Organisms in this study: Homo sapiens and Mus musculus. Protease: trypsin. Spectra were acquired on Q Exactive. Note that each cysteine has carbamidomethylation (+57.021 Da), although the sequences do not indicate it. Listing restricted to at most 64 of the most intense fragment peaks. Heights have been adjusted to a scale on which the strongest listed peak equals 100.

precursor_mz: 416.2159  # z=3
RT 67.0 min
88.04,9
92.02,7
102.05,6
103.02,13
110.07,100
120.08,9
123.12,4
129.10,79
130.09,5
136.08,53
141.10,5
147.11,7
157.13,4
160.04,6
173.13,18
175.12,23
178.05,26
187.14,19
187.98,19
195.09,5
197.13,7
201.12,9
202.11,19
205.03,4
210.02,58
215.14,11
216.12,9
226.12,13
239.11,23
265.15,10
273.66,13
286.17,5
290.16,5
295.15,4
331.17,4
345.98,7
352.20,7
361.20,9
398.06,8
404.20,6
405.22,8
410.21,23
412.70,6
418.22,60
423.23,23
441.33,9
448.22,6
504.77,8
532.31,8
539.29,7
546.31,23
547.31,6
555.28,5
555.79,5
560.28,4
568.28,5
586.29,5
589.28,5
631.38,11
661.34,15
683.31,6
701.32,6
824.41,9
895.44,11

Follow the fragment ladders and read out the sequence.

From precursor m/z 416.2159 and charge 3+, the neutral mass comes to 1245.626 Da.

With water plus a proton (19.018) as the starting point, the y ladder from the C-terminus reads:
y1 175.12: +156.10 = R
y2 361.20: +186.08 = W
y3 418.22: +57.02 = G
y4 546.31: +128.09 = K
y5 661.34: +115.03 = D
y6 824.41: +163.07 = Y
y7 895.44: +71.03 = A
The gap from the last y ion to the whole peptide (MH+) is 351.19, which corresponds to a stretch of undetermined residues

b ladder from the N-terminus, baseline proton = 1.007:
b2 239.11: +238.10 = a gap that fits H + T (order open)
b3 352.20: +113.09 = L/I
b4 423.23: +71.03 = A
b5 586.29: +163.06 = Y
b6 701.32: +115.03 = D

Putting the steps together: (238.10 Da)LAYDKGWR. This is not a full sequence. Read L as L or I.

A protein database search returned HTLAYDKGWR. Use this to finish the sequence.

238.10 Da is HT, whose residues add up to 238.107.
The whole peptide comes to 1245.625 Da, against 1245.626 measured.

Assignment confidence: confident
Peaks accounted for: 88.04 -> imm. D; 110.07 -> imm. H; 136.08 -> imm. Y; 175.12 -> y1; 187.14 -> int(TL-CO); 197.13 -> int(TL-H2O); 215.14 -> int(TL); 239.11 -> b2; 265.15 -> y4-NH3 2+; 273.66 -> y4 2+; 286.17 -> int(TLA); 331.17 -> y5 2+; 352.20 -> b3; 361.20 -> y2; 405.22 -> b4-H2O; 410.21 -> precursor-H2O 3+; 412.70 -> y6 2+; 418.22 -> y3; 423.23 -> b4; 448.22 -> y7 2+; 504.77 -> y8 2+; 546.31 -> y4; 555.28 -> y9 2+; 555.79 -> y9 2+ isotope; 568.28 -> b5-H2O; 586.29 -> b5; 661.34 -> y5; 683.31 -> b6-H2O; 701.32 -> b6; 824.41 -> y6; 895.44 -> y7